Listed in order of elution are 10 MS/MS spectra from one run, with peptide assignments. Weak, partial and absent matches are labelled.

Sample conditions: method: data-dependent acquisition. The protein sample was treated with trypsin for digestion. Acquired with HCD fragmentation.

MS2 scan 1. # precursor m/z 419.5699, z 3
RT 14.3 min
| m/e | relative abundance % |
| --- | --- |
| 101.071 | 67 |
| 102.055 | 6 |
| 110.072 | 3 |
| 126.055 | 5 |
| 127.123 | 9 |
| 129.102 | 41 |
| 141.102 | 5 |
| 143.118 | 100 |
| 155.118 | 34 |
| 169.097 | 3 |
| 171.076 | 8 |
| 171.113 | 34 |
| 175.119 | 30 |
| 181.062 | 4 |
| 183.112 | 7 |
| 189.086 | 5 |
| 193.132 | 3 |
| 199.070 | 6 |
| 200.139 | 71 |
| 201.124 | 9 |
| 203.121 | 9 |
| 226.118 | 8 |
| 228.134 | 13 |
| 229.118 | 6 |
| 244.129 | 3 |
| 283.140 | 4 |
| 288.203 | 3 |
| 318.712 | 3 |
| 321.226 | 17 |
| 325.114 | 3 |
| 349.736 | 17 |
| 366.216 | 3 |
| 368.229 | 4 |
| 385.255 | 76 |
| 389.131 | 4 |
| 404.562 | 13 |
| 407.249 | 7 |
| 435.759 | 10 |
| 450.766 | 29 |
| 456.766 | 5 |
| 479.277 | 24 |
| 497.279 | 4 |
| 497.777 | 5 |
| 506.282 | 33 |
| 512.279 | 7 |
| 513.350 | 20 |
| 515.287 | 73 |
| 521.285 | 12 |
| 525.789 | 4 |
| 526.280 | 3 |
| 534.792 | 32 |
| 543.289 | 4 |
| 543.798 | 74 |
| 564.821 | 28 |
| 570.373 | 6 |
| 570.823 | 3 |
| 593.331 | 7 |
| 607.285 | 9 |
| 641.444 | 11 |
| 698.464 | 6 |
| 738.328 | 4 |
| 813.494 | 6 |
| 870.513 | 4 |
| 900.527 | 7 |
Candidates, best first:
#1 AVESGDK[Carbamidomethyl]KPLR (prob. 30%)
#2 AVESGD[Carbamidomethyl]KKPLR (prob. 25%)
#3 AVESGDKK[Carbamidomethyl]PLR (prob. 10%)
#4 [Carbamidomethyl]-AVESGDKKPLR (prob. 5%)
Peaks accounted for for the first candidate: 175.119 y1 | 288.203 y2 | 385.255 y3 | 193.132 y3 2+ | 513.350 y4 | 698.464 y5 | 349.736 y5 2+ | 813.494 y6 | 407.249 y6 2+ | 870.513 y7 | 435.759 y7 2+ | 479.277 y8 2+ | 543.798 y9 2+ | 593.331 y10 2+ | 171.113 b2 | 368.229 y3-NH3 | 534.792 y9-H2O 2+ | 143.118 a2 | 201.124 int(VE-CO) | 229.118 int(VE) | 389.131 int(ESGD) | 102.055 imm E

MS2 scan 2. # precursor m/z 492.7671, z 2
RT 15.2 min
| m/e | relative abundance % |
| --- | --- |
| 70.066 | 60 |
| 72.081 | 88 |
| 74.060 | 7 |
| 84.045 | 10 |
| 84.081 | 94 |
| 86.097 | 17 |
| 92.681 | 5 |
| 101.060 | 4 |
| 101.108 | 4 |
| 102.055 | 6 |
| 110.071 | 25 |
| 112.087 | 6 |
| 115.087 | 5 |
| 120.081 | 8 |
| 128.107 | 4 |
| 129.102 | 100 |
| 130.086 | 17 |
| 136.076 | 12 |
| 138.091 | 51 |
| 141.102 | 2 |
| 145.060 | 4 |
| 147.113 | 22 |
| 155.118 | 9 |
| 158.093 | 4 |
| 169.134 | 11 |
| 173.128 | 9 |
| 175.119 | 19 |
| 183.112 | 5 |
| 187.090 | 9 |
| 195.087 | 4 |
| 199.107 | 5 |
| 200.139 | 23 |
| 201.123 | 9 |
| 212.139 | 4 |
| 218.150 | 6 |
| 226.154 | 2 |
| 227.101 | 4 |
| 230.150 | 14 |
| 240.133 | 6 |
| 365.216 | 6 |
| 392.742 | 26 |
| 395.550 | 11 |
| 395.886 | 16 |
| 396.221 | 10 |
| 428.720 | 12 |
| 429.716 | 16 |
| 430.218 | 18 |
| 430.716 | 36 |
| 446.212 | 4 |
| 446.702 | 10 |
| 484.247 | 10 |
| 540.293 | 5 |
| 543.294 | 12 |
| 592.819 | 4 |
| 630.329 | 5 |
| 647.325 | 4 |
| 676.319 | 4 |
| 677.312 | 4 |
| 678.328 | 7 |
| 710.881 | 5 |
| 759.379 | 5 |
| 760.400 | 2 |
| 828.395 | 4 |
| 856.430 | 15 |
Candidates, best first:
#1 KPEAGHFAK (prob. 85%)
Peaks accounted for: 147.113 y1 | 218.150 y2 | 365.216 y3 | 630.329 y6 | 759.379 y7 | 856.430 y8 | 428.720 y8 2+ | 226.154 b2 | 129.102 y1-H2O | 130.086 y1-NH3 | 200.139 y2-H2O | 201.123 y2-NH3 | 101.108 a1 | 484.247 parent-NH3 2+ | 70.066 imm P | 84.045 imm E-H2O | 84.081 imm K-NH3 | 102.055 imm E | 110.071 imm H | 120.081 imm F

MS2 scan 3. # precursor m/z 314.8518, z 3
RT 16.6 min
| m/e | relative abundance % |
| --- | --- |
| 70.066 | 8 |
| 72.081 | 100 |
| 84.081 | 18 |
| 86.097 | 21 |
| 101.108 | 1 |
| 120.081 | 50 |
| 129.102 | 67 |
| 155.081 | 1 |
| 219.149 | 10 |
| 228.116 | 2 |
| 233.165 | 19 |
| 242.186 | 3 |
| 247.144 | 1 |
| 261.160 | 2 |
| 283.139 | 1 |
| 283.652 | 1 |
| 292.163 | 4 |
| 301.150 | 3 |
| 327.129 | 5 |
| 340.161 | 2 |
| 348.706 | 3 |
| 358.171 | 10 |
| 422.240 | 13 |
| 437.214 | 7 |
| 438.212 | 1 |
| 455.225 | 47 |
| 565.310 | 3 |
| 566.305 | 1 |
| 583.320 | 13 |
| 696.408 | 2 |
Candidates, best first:
#1 VFIKPGN[Ammonia-loss]GK (prob. 70%)
Peaks accounted for: 301.150 y3 | 358.171 y4 | 455.225 y5 | 228.116 y5 2+ | 583.320 y6 | 292.163 y6 2+ | 696.408 y7 | 348.706 y7 2+ | 422.240 y8 2+ | 247.144 b2 | 129.102 y1-H2O | 283.139 y3-H2O | 340.161 y4-H2O | 283.652 y6-NH3 2+ | 219.149 a2 | 155.081 int(PG) | 233.165 int(FI-CO) | 242.186 int(IK) | 261.160 int(FI) | 70.066 imm P | 72.081 imm V | 84.081 imm K-NH3 | 86.097 imm L/I | 101.108 imm K | 120.081 imm F

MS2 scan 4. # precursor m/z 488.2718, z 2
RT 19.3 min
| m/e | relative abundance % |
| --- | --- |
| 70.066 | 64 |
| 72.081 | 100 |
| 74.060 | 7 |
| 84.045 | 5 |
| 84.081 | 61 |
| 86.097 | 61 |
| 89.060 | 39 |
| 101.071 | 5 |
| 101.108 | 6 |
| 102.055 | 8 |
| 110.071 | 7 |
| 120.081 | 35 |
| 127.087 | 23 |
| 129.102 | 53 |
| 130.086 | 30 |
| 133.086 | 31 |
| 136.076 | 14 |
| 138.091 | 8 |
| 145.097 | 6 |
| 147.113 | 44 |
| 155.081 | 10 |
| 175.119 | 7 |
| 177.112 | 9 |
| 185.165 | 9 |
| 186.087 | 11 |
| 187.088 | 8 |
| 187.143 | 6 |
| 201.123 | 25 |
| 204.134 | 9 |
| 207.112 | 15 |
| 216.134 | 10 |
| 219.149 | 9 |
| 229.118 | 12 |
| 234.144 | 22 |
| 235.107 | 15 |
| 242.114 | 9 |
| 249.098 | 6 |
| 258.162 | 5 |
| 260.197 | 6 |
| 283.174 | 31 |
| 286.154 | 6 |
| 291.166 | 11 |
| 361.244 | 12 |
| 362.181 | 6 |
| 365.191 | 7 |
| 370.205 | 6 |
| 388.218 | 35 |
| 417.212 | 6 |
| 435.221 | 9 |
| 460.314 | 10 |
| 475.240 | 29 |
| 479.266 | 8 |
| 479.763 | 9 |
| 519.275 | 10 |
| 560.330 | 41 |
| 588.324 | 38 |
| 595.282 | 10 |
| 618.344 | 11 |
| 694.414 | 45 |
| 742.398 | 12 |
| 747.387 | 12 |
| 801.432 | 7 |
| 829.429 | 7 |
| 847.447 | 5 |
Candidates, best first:
#1 [Carbamidomethyl]-RFNIPGSK (prob. 65%)
Peaks accounted for: 147.113 y1 | 234.144 y2 | 291.166 y3 | 388.218 y4 | 475.240 b3 | 588.324 b4 | 742.398 b6 | 829.429 b7 | 129.102 y1-H2O | 130.086 y1-NH3 | 216.134 y2-H2O | 370.205 y4-H2O | 286.154 b4-NH3 2+ | 560.330 a4 | 801.432 a7 | 479.266 parent-H2O 2+ | 479.763 parent-NH3 2+ | 242.114 int(PGS) | 70.066 imm P | 84.081 imm K-NH3 | 86.097 imm L/I | 101.108 imm K | 120.081 imm F

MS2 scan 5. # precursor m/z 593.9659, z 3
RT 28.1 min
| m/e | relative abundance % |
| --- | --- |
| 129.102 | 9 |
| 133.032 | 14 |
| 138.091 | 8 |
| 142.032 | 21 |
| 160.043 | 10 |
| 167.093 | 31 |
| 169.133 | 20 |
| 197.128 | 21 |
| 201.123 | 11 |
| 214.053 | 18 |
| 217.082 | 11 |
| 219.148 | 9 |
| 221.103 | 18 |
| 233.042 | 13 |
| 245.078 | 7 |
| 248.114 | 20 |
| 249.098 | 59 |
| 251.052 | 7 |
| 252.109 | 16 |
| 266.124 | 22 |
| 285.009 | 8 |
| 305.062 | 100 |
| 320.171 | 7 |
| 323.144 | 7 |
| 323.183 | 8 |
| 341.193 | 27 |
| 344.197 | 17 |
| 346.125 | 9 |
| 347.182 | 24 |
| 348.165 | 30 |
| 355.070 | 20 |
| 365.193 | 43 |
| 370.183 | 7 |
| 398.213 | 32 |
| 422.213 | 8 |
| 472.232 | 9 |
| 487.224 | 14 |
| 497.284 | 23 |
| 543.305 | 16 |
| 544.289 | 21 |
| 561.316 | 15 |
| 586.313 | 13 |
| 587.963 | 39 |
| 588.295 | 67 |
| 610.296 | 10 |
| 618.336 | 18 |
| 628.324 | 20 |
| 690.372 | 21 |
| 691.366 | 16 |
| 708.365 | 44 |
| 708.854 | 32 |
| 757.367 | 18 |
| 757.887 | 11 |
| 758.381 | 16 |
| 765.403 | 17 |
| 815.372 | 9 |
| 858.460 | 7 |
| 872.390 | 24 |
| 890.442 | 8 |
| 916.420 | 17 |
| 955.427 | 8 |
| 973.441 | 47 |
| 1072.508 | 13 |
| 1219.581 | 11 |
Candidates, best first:
#1 QHVPVFVTDEMVGH[Carbamidomethyl]K (prob. 75%)
Peaks accounted for: 341.193 y2 | 398.213 y3 | 497.284 y4 | 628.324 y5 | 757.367 y6 | 872.390 y7 | 973.441 y8 | 487.224 y8 2+ | 1072.508 y9 | 1219.581 y10 | 610.296 y10 2+ | 757.887 y13 2+ | 266.124 b2 | 365.193 b3 | 561.316 b5 | 129.102 y1-H2O | 323.183 y2-H2O | 370.183 y6-H2O 2+ | 955.427 y8-H2O | 248.114 b2-H2O | 249.098 b2-NH3 | 347.182 b3-H2O | 348.165 b3-NH3 | 543.305 b5-H2O | 544.289 b5-NH3 | 690.372 b6-H2O | 587.963 parent-H2O 3+ | 588.295 parent-NH3 3+ | 890.442 parent 2+ | 169.133 int(VP-CO) | 197.128 int(VP) | 201.123 int(VT) | 217.082 int(TD) | 245.078 int(DE) | 252.109 int(GH[Carbamidomethyl]) | 344.197 int(PVF) | 346.125 int(TDE)

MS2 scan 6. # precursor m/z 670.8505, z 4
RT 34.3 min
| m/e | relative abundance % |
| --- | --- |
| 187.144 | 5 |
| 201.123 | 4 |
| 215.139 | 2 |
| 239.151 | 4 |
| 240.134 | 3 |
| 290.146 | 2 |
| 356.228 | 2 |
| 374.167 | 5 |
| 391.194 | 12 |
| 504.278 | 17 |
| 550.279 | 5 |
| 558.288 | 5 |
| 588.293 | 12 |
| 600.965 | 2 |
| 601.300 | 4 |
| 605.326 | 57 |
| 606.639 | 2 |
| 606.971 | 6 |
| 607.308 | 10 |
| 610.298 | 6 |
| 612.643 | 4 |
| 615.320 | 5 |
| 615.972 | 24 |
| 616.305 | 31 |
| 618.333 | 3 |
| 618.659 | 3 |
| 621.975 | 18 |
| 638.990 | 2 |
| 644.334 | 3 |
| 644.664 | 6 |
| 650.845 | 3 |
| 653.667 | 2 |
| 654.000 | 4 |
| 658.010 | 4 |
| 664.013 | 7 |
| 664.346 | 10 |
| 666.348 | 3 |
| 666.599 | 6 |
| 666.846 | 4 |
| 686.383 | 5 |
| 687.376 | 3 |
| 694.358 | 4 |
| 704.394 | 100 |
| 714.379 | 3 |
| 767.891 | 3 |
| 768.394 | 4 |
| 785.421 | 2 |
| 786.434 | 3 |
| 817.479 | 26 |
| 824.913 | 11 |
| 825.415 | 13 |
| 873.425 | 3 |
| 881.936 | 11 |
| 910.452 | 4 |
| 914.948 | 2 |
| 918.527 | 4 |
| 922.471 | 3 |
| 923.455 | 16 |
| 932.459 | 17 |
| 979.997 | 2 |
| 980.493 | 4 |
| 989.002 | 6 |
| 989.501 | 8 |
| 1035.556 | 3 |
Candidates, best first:
#1 KQVSDGVAHIH[Carbamidomethyl]ASFNNTIVTITDR (prob. 70%)
Peaks accounted for: 290.146 y2 | 391.194 y3 | 504.278 y4 | 605.326 y5 | 704.394 y6 | 817.479 y7 | 918.527 y8 | 356.228 b3 | 558.288 b5 | 714.379 b7 | 785.421 b8 | 922.471 b9 | 1035.556 b10 | 650.845 b12 2+ | 694.358 b13 2+ | 767.891 b14 2+ | 824.913 b15 2+ | 550.279 b15 3+ | 881.936 b16 2+ | 588.293 b16 3+ | 932.459 b17 2+ | 621.975 b17 3+ | 989.002 b18 2+ | 374.167 y3-NH3 | 686.383 y6-H2O | 239.151 b2-H2O | 240.134 b2-NH3 | 768.394 b8-NH3 | 873.425 b16-NH3 2+ | 923.455 b17-H2O 2+ | 979.997 b18-H2O 2+ | 980.493 b18-NH3 2+ | 666.348 parent-H2O 4+ | 666.599 parent-NH3 4+ | 187.144 int(TI-CO) | 201.123 int(VT) | 215.139 int(TI) | 666.846 parent-NH3 4+ iso1 | 825.415 b15 2+ iso1 | 989.501 b18 2+ iso1

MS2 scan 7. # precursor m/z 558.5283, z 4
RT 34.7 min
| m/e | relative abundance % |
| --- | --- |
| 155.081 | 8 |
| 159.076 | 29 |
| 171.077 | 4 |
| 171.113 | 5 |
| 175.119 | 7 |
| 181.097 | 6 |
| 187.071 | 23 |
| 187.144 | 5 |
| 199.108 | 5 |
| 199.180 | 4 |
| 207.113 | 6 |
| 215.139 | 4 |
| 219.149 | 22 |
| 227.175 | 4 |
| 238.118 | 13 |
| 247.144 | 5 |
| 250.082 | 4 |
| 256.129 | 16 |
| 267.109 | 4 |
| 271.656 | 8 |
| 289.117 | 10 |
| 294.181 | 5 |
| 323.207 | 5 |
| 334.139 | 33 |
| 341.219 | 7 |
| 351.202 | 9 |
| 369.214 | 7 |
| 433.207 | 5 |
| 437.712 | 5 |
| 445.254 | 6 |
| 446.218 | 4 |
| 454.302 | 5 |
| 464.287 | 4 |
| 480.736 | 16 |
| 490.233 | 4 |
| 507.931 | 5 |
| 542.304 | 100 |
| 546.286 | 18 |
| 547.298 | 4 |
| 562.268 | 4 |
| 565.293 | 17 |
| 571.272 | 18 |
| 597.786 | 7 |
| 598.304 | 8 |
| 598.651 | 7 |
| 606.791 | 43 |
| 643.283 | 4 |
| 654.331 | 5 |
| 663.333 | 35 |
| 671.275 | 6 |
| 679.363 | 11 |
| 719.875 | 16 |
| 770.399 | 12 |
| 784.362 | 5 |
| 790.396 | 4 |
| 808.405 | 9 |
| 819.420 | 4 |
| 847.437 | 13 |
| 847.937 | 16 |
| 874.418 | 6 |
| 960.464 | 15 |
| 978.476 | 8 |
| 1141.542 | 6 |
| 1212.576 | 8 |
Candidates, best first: unidentified

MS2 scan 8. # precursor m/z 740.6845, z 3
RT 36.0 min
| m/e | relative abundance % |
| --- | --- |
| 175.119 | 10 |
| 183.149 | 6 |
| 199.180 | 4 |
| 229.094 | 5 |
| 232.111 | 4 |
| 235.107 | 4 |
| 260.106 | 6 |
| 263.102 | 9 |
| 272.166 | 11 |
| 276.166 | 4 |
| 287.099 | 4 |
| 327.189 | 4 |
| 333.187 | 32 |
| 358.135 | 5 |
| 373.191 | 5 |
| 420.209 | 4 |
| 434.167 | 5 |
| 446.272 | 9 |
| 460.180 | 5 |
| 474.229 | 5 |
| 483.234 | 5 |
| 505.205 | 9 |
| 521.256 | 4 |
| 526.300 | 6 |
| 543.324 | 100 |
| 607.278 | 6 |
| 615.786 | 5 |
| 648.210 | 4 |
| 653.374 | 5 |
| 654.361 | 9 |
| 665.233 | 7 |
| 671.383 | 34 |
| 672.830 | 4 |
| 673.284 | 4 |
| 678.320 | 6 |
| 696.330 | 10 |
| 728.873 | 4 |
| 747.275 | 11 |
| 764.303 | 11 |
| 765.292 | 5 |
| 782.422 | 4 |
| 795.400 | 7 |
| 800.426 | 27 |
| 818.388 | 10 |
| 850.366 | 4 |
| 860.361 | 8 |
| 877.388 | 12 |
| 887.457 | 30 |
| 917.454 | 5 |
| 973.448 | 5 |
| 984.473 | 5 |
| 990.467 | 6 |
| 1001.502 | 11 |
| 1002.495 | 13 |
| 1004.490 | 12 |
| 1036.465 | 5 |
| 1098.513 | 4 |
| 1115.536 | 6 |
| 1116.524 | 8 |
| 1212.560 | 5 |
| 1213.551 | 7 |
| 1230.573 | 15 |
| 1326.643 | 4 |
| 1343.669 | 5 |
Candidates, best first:
#1 FDGNAC[Carbamidomethyl]VILNN[Deamidated]NSEQPIGTR (prob. 40%)
#2 FDGNAC[Carbamidomethyl]VILN[Deamidated]NNSEQPIGTR (prob. 30%)
#3 FDGNAC[Carbamidomethyl]VILNNN[Deamidated]SEQPIGTR (prob. 15%)
#4 FDGNAC[Carbamidomethyl]VLLNNN[Deamidated]SEQPIGTR (prob. 15%)
Peaks accounted for for the first candidate: 175.119 y1 | 276.166 y2 | 333.187 y3 | 446.272 y4 | 543.324 y5 | 272.166 y5 2+ | 671.383 y6 | 800.426 y7 | 887.457 y8 | 1001.502 y9 | 1116.524 y10 | 1230.573 y11 | 615.786 y11 2+ | 728.873 y13 2+ | 263.102 b2 | 434.167 b4 | 505.205 b5 | 665.233 b6 | 764.303 b7 | 877.388 b8 | 990.467 b9 | 526.300 y5-NH3 | 653.374 y6-H2O | 654.361 y6-NH3 | 327.189 y6-H2O 2+ | 782.422 y7-H2O | 984.473 y9-NH3 | 1098.513 y10-H2O | 1212.560 y11-H2O | 1213.551 y11-NH3 | 607.278 y11-NH3 2+ | 648.210 b6-NH3 | 747.275 b7-NH3 | 860.361 b8-NH3 | 973.448 b9-NH3 | 235.107 a2 | 232.111 int(C[Carbamidomethyl]V-CO) | 260.106 int(C[Carbamidomethyl]V) | 287.099 int(DGN) | 358.135 int(DGNA) | 373.191 int(C[Carbamidomethyl]VI)

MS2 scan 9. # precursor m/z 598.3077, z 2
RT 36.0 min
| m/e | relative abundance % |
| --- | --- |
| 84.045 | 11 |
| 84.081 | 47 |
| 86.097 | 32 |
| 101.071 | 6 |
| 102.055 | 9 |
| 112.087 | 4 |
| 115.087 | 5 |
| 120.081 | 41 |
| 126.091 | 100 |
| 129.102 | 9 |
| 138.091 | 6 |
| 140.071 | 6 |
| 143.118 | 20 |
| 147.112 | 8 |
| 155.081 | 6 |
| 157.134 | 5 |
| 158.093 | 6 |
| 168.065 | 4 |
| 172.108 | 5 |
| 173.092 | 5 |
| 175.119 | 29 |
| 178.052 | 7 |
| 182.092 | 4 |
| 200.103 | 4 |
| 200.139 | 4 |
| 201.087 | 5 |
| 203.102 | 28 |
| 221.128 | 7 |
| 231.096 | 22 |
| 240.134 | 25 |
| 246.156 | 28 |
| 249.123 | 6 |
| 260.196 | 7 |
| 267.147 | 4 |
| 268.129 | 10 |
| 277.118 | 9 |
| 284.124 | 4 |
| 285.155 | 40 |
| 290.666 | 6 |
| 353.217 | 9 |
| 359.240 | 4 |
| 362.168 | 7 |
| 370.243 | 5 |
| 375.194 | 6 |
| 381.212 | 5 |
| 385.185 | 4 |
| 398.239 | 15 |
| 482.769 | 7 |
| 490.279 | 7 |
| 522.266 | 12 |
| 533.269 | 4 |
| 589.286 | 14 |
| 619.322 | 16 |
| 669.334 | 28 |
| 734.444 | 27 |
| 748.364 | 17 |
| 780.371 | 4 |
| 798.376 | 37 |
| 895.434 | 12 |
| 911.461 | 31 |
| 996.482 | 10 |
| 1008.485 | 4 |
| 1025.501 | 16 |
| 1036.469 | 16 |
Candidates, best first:
#1 K[Acetyl]NIEFFEAR (prob. 90%)
Peaks accounted for: 175.119 y1 | 246.156 y2 | 375.194 y3 | 522.266 y4 | 669.334 y5 | 798.376 y6 | 911.461 y7 | 1025.501 y8 | 285.155 b2 | 398.239 b3 | 158.093 y1-NH3 | 780.371 y6-H2O | 1008.485 y8-NH3 | 267.147 b2-H2O | 268.129 b2-NH3 | 381.212 b3-NH3 | 143.118 a1 | 370.243 a3 | 173.092 int(EA-CO) | 201.087 int(EA) | 249.123 int(EF-CO) | 277.118 int(EF) | 84.045 imm E-H2O | 86.097 imm L/I | 102.055 imm E | 112.087 imm R-NH3 | 120.081 imm F | 126.091 imm K(ac)-NH3

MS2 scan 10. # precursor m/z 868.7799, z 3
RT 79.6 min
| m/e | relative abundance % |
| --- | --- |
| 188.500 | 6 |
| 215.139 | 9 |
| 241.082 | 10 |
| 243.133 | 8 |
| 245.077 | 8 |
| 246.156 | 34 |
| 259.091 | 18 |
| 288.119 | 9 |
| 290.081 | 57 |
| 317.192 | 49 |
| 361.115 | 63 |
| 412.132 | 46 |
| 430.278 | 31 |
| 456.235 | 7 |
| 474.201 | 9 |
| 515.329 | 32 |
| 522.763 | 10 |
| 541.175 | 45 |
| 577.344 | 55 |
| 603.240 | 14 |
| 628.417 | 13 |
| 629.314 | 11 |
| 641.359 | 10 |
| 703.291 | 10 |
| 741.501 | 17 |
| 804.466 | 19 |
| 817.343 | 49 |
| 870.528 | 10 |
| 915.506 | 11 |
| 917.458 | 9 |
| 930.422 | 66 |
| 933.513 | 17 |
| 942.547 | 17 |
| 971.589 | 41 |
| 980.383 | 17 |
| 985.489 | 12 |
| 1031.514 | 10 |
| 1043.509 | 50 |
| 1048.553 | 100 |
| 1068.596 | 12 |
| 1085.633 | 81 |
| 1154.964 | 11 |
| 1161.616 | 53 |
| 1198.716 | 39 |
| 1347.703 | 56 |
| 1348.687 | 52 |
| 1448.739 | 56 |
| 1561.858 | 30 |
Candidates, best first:
#1 [Carbamyl]-DMALEDVLIITGELDENLFLAAR (prob. 70%)
Peaks accounted for: 246.156 y2 | 317.192 y3 | 430.278 y4 | 577.344 y5 | 804.466 y7 | 933.513 y8 | 1048.553 y9 | 1161.616 y10 | 1347.703 y12 | 1448.739 y13 | 290.081 b2 | 361.115 b3 | 474.201 b4 | 603.240 b5 | 817.343 b7 | 930.422 b8 | 1043.509 b9 | 915.506 y8-H2O | 1031.514 y9-NH3 | 215.139 int(IT) | 243.133 int(LE) | 245.077 int(ED) | 288.119 int(TGE)